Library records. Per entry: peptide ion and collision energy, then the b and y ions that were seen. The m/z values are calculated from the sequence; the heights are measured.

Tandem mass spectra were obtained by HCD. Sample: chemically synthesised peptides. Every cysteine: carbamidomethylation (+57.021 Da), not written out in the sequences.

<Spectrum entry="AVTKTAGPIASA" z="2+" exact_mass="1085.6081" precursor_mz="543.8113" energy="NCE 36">
<masses>171.113 177.087 248.124 272.160 315.184 363.711 400.255 420.253 458.261 501.303 515.282 572.340 586.320 629.362 687.367 726.414 815.462 839.499 910.536 916.510</masses>
<heights>21 71 8 4 2 16 3 1 2 6 3 5 1 100 1 4 2 17 5 9</heights>
<ann>"b2+" "y2+" "y3+" "b3+" "b7++" "b8++" "b4+" "b9++" "y5+" "b5+" "y6+" "b6+" "y7+" "b7+" "y8+" "b8+" "y9+" "b9+" "b10+" "y10+"</ann>
</Spectrum>

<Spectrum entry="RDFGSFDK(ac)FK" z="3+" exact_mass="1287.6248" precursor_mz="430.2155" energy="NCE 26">
<masses>147.113 272.135 282.132 294.181 363.695 419.204 464.287 476.225 563.257 579.314 710.326 726.382 813.414 825.353</masses>
<heights>12 16 1 27 15 22 37 54 70 100 4 28 6 5</heights>
<ann>"y1+" "b2+" "b5++" "y2+" "y5++" "b3+" "y3+" "b4+" "b5+" "y4+" "b6+" "y5+" "y6+" "b7+"</ann>
</Spectrum>

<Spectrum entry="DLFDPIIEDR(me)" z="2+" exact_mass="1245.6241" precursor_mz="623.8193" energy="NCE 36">
<masses>189.135 229.118 304.162 376.187 378.716 433.204 546.288 659.372 756.425 871.452 1018.520</masses>
<heights>23 28 11 3 13 10 24 13 100 19 11</heights>
<ann>"y1+" "b2+" "y2+" "b3+" "y6++" "y3+" "y4+" "y5+" "y6+" "y7+" "y8+"</ann>
</Spectrum>

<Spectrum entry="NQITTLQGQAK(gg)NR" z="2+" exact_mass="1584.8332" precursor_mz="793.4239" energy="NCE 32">
<masses>175.119 243.109 289.162 356.193 457.241 458.241 531.300 558.288 602.337 671.372 672.373 730.395 787.417 915.476 1028.560 1129.607 1230.655 1343.739</masses>
<heights>5 100 9 36 9 3 9 2 13 2 3 8 63 67 40 39 81 28</heights>
<ann>"y1+" "b2+" "y2+" "b3+" "b4+" "y7++" "y3+" "b5+" "y4+" "b6+" "y11++" "y5+" "y6+" "y7+" "y8+" "y9+" "y10+" "y11+"</ann>
</Spectrum>

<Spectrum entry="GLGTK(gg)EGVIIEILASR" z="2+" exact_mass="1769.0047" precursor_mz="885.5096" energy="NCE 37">
<masses>171.113 175.119 228.134 262.151 329.182 333.188 446.272 559.356 571.320 688.399 700.362 721.422 757.384 801.483 856.452 914.567 969.536 1013.635 1070.657 1199.699 1441.837 1542.885 1599.906</masses>
<heights>10 14 5 8 4 15 19 23 4 28 4 2 1 41 3 66 1 17 100 80 12 2 3</heights>
<ann>"b2+" "y1+" "b3+" "y2+" "b4+" "y3+" "y4+" "y5+" "b5+" "y6+" "b6+" "y12++" "b7+" "y7+" "b8+" "y8+" "b9+" "y9+" "y10+" "y11+" "y12+" "y13+" "y14+"</ann>
</Spectrum>

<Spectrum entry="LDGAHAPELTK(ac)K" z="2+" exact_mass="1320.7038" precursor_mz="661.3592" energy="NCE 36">
<masses>147.113 229.118 286.140 317.218 357.177 418.266 483.274 494.236 531.350 565.273 604.817 660.393 757.445 791.368 828.483 904.452 965.541 1005.500 1036.579</masses>
<heights>21 14 27 61 5 33 15 38 19 65 6 6 100 14 44 8 12 6 1</heights>
<ann>"y1+" "b2+" "b3+" "y2+" "b4+" "y3+" "y8++" "b5+" "y4+" "b6+" "y11++" "y5+" "y6+" "b8+" "y7+" "b9+" "y8+" "b10+" "y9+"</ann>
</Spectrum>

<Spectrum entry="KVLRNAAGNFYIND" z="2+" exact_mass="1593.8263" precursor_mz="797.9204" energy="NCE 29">
<masses>228.171 248.088 341.255 361.172 462.772 497.356 524.235 536.307 611.399 617.838 671.304 674.380 682.436 731.402 753.473 810.494 924.537 1071.606 1234.669 1347.753 1367.670</masses>
<heights>3 63 2 21 27 6 7 90 4 100 2 41 10 19 16 7 22 32 34 10 2</heights>
<ann>"b2+" "y2+" "b3+" "y3+" "b9++" "b4+" "y4+" "b10++" "b5+" "b11++" "y5+" "b12++" "b6+" "b13++" "b7+" "b8+" "b9+" "b10+" "b11+" "b12+" "y12+"</ann>
</Spectrum>

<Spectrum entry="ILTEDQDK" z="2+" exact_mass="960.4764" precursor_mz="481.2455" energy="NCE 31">
<masses>147.113 227.175 262.140 328.223 368.161 390.198 505.225 634.268 735.316 848.400</masses>
<heights>3 18 6 1 1 7 14 11 100 30</heights>
<ann>"y1+" "b2+" "y2+" "b3+" "y6++" "y3+" "y4+" "y5+" "y6+" "y7+"</ann>
</Spectrum>

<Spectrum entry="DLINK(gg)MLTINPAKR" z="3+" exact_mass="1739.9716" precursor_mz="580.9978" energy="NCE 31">
<masses>175.119 229.118 236.156 293.177 303.214 342.202 349.719 374.251 400.243 456.245 456.785 471.304 522.305 585.347 643.374 698.431 700.396 756.938 799.478 829.424 912.562 942.508 1043.603</masses>
<heights>12 41 10 13 4 8 5 3 8 2 5 48 15 59 31 21 100 75 34 6 18 6 21</heights>
<ann>"y1+" "b2+" "y4++" "y5++" "y2+" "b3+" "y6++" "y3+" "y7++" "b4+" "y8++" "y4+" "y9++" "y5+" "y10++" "y6+" "y11++" "y12++" "y7+" "b6+" "y8+" "b7+" "y9+"</ann>
</Spectrum>